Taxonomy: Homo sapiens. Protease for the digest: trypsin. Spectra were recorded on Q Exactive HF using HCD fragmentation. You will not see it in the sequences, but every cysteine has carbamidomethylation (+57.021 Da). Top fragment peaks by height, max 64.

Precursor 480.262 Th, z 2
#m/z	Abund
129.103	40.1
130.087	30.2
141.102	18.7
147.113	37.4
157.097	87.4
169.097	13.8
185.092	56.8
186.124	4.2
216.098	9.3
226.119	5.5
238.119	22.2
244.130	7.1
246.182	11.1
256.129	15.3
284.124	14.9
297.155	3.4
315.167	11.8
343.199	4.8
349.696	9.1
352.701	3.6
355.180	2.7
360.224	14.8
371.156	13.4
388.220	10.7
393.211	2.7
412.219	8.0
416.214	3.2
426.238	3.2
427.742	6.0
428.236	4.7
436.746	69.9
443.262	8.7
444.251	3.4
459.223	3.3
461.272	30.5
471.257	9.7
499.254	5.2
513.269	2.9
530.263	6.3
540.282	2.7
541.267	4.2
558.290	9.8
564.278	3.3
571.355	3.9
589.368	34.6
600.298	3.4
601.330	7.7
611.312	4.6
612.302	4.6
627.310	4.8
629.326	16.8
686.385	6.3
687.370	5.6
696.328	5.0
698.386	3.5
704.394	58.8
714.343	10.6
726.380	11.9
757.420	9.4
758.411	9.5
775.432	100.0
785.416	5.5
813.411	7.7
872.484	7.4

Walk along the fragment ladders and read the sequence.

Precursor (2+) at m/z 480.262: neutral mass 958.509 Da.

y ladder from the C-terminus, baseline water + proton = 19.018:
y1 147.113: +128.095 = K
y2 246.182: +99.069 = V
y3 360.224: +114.042 = N
y4 461.272: +101.048 = T
y5 589.368: +128.096 = K
y6 704.394: +115.026 = D
y7 775.432: +71.038 = A
y8 872.484: +97.052 = P
What remains between the final y ion and the whole peptide (MH+)? 87.03 = S

b ions in order from the N-terminus, measured from a proton (1.007):
b2 185.092: +184.085 = a gap that may be P + S (this step gives no order)
b3 256.129: +71.037 = A
b4 371.156: +115.027 = D
b5 499.254: +128.098 = K
b6 600.298: +101.044 = T
b7 714.343: +114.045 = N
b8 813.411: +99.068 = V
Whole peptide (MH+, less water) minus the last b ion: 128.10 = K

Match = SPADKTNVK, mass (calc.) = 958.508 Da.

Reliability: 0.99
Peak assignments: 129.103: y1-H2O, 130.087: y1-NH3, 141.102: int. PA-CO, 147.113: y1, 157.097: a2, 169.097: int. PA, 185.092: b2, 216.098: int. TN, 238.119: b3-H2O, 244.130: int. DK, 246.182: y2, 256.129: b3, 284.124: int. PAD, 315.167: int. ADK, 343.199: y3-NH3, 352.701: y6++, 360.224: y3, 371.156: b4, 388.220: y7++, 412.219: int. PADK, 416.214: int. ADKT, 427.742: y8-H2O++, 428.236: y8-NH3++, 436.746: y8++, 443.262: y4-H2O, 444.251: y4-NH3, 459.223: int. DKTN, 461.272: y4, 471.257: p-H2O++, 499.254: b5, 513.269: int. PADKT, 571.355: y5-H2O, 589.368: y5, 600.298: b6, 627.310: int. PADKTN, 686.385: y6-H2O, 687.370: y6-NH3, 696.328: b7-H2O, 704.394: y6, 714.343: b7, 757.420: y7-H2O, 758.411: y7-NH3, 775.432: y7, 785.416: a8, 813.411: b8, 872.484: y8